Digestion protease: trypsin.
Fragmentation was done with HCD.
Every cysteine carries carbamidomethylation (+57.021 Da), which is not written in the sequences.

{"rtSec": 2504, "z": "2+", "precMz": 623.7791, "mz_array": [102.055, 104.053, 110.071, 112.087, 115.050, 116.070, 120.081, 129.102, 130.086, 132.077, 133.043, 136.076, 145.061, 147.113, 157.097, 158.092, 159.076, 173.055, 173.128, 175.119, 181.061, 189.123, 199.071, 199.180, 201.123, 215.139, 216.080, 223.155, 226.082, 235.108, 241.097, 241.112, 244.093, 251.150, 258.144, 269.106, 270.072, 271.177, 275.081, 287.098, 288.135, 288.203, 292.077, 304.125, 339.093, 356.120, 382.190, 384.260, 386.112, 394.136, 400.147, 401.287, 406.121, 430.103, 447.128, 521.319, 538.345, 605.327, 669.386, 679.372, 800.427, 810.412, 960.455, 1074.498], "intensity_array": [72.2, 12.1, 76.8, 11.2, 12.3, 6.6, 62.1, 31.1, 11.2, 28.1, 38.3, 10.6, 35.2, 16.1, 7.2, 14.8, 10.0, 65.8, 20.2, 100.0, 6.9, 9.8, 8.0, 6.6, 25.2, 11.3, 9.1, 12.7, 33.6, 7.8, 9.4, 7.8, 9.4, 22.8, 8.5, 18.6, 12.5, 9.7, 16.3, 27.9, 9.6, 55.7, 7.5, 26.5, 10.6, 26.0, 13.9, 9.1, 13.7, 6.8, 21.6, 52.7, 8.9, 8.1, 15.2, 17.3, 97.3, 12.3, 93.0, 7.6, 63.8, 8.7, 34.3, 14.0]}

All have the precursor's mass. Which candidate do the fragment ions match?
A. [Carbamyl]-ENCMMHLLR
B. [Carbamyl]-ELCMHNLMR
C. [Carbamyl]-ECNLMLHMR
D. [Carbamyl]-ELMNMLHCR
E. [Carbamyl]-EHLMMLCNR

The answer is A, [Carbamyl]-ENCMMHLLR.

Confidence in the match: 0.99
Fragment annotation: 175.12 = y(1) | 538.35 = y(4) | 669.39 = y(5) | 110.07 = imm(H) | 102.06 = imm(E) | 173.06 = b(1) | 800.43 = y(6) | 288.20 = y(2) | 401.29 = y(3) | 133.04 = imm(C(cam)) | 145.06 = a(1) | 960.46 = y(7) | 287.10 = b(2) | 251.15 = int HL | 400.15 = int MMH | 269.11 = int MH | 521.32 = y(4)-NH3 | 275.08 = int NC | 447.13 = b(3) | 158.09 = y(1)-NH3 | 1074.50 = y(8) | 382.19 = int MHL | 223.16 = int HL-CO | 270.07 = b(2)-NH3 | 104.05 = imm(M) | 112.09 = imm(R-NH3) | 271.18 = y(2)-NH3 | 384.26 = y(3)-NH3 | 406.12 = int NCM | 430.10 = b(3)-NH3 | 241.11 = int MH-CO | 292.08 = int CM